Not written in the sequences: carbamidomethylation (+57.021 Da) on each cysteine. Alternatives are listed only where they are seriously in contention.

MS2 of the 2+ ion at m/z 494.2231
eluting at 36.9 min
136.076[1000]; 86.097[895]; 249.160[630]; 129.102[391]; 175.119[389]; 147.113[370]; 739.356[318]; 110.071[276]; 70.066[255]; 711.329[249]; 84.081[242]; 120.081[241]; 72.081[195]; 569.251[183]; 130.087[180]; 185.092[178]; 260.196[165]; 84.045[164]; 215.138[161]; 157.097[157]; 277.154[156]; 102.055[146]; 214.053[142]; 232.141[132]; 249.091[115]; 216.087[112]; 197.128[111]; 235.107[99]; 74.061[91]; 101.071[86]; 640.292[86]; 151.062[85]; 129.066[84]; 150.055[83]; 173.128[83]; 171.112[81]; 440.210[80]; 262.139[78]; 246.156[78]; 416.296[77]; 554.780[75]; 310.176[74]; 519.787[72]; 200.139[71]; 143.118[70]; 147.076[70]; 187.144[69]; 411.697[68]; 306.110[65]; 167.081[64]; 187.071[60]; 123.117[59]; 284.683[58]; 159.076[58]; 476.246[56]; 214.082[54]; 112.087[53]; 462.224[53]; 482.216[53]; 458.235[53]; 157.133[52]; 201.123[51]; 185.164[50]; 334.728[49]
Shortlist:
- TM[Oxidation]GLSCFR (confidence 99%)
Modified residues: oxidation on M2 | Molecular formula: C40H66N12O13S2 | Mass error: +0.3 ppm | Intensity explained: 26% | Protein's organism: Mus musculus | Stretches of unproven order: T1-M2, C6-F7
Fragment annotation: y1 +R at 175.12; y3 +CF at 482.22; y4 +S at 569.25; y6 +GL at 739.36; b2 +TM[Oxidation] at 249.09; b3 +G at 306.11; b2-64 at 185.09; a1 at 74.06; parent-64^2 at 462.22; L/I immonium at 86.10; R-17 immonium at 112.09; F immonium at 120.08

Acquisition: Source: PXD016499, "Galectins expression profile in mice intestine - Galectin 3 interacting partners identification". Sample: Mus musculus. Sample details: strain: C57BL/6; material: jejunum enterocytes. Cleavage enzyme: trypsin. Fragmented by HCD.